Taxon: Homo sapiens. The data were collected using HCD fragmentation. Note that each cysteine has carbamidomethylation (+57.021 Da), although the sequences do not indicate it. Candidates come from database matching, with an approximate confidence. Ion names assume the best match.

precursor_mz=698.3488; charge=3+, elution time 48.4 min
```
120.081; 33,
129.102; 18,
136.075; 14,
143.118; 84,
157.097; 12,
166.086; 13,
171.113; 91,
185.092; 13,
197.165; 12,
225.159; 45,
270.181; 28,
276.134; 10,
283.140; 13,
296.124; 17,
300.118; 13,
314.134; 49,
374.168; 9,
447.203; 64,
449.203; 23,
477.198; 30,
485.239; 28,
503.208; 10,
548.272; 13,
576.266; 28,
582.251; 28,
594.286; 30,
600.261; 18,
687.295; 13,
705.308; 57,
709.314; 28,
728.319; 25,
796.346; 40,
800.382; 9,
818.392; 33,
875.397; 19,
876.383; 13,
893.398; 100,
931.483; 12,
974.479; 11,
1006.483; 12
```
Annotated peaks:
166.086 y1
594.286 y5
709.314 y6
796.346 y7
893.398 y8
447.203 y8++
1006.483 y9
171.113 b2
270.181 b3
974.479 b9
276.134 y2-H2O
143.118 a2
157.097 int(PS-CO)
185.092 int(PS)
296.124 int(PTD-H2O)
300.118 int(PSD)
314.134 int(PTD)
477.198 int(PTDY)
576.266 int(PTDYV)
600.261 int(PSDGKD)
705.308 int(PTDYVE)
120.081 immonium F
136.075 immonium Y
Peptide matches:
* GLVPTDYVEILPSDGKDQF: 99%
Mods: none; Precursor error: -5.7 ppm; Residues whose order the peaks leave open: G1-L2, P4-E9, G15-Q18